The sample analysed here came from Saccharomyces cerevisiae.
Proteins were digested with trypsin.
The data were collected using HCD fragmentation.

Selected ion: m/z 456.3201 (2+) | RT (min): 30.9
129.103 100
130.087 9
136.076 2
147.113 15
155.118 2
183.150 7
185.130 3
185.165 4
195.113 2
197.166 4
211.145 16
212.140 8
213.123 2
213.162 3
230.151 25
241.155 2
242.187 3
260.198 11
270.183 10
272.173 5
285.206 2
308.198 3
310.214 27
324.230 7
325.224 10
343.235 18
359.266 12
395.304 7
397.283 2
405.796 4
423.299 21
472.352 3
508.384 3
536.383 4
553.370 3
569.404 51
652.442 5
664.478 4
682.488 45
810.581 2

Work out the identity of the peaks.
147.113 y1+, 260.198 y2+, 359.266 y3+, 472.352 y4+, 569.404 y5+, 285.206 y5++, 682.488 y6+, 810.581 y7+, 405.796 y7++, 230.151 b2+, 343.235 b3+, 553.370 b5+, 652.442 b6+, 129.103 y1-H2O+, 130.087 y1-NH3+, 242.187 y2-H2O+, 397.283 y7-NH3++, 212.140 b2-H2O+, 213.123 b2-NH3+, 325.224 b3-H2O+, 183.150 int. LP-CO, 185.165 int. IV-CO, 211.145 int. LP, 213.162 int. IV, 310.214 int. PIV, 324.230 int. LPI, 423.299 int. LPIV

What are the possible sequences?
1. TKLPIVIK - 99%